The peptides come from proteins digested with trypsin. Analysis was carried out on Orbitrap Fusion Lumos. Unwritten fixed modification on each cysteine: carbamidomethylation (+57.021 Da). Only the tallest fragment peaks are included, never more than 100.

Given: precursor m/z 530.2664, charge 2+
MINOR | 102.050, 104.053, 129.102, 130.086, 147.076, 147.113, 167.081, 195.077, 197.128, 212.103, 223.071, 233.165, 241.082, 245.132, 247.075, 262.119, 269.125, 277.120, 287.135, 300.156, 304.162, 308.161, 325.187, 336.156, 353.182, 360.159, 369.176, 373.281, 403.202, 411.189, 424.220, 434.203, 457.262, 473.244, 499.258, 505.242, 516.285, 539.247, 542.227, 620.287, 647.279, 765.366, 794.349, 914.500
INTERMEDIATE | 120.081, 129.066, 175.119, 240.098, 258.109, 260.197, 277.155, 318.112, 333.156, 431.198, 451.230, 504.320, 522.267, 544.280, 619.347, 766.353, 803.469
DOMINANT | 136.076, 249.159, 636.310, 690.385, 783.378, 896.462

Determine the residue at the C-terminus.
It is arginine (R).

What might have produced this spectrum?
YLFNAFER
Probability correct: 99%

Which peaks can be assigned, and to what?
783.378 [y6+], 136.076 [imm(Y)], 249.159 [a2+], 636.310 [y5+], 896.462 [y7+], 522.267 [y4+], 277.155 [b2+], 120.081 [imm(F)], 175.119 [y1+], 766.353 [y6-NH3+], 451.230 [y3+], 333.156 [int. FNA], 262.119 [int. FN], 434.203 [y3-NH3+], 304.162 [y2+], 287.135 [y2-NH3+], 505.242 [y4-NH3+], 277.120 [int. FE], 424.220 [b3+], 765.366 [y6-H2O+]

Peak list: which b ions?
b2 and b3.

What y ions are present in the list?
y1, y2, y3, y4, y5, y6 and y7.

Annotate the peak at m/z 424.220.
The peak at m/z 424.220 is assigned to b3+, which represents the first 3 residues (YLF), charge 1+.

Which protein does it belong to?
EF-hand domain-containing family member C2 (g.39565, A0A1B6GT53, Cuerna arida), residues 308 to 315; the same sequence is also encoded elsewhere (other genes: 1).